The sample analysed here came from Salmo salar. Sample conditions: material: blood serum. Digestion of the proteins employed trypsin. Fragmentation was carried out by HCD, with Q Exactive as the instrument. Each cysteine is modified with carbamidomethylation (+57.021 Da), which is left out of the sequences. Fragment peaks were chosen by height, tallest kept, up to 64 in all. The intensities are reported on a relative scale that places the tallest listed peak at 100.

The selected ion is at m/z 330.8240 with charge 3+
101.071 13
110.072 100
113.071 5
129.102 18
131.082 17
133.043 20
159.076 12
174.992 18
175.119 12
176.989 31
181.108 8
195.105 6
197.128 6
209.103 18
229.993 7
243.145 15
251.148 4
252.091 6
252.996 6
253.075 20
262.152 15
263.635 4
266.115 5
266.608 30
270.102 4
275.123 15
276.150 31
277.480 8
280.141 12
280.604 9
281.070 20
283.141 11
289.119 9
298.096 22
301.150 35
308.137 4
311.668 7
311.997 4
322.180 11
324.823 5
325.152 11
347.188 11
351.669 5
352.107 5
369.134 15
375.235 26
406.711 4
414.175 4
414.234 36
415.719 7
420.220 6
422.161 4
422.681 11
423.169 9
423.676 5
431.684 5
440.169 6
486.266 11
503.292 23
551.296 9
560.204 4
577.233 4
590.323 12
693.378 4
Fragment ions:
m/z 301.150: y3 +N(-nh3)GK
m/z 414.234: y4 +L
m/z 551.296: y5 +H
m/z 276.150: y5²⁺
m/z 311.668: y6²⁺ +A
m/z 693.378: y7 +A
m/z 347.188: y7²⁺
m/z 415.719: y8²⁺ +H
m/z 277.480: y8³⁺
m/z 298.096: b2 +CH
m/z 369.134: b3 +A
m/z 440.169: b4 +A
m/z 577.233: b5 +H
m/z 289.119: b5²⁺
m/z 422.681: b8²⁺ +LN(-nh3)G
m/z 129.102: y1-H2O
m/z 283.141: y3-H2O
m/z 422.161: b4-H2O
m/z 133.043: a1
m/z 270.102: a2
m/z 324.823: p-H2O³⁺
m/z 325.152: p-NH3³⁺
m/z 181.108: internal HA-CO
m/z 209.103: internal HA
m/z 251.148: internal HL
m/z 280.141: internal HAA
m/z 110.072: immonium H
ID: CHAAHLN(-nh3)GK
Conf.: 0.75
Next best: anything else 0.25
Observed mass: 989.450 Da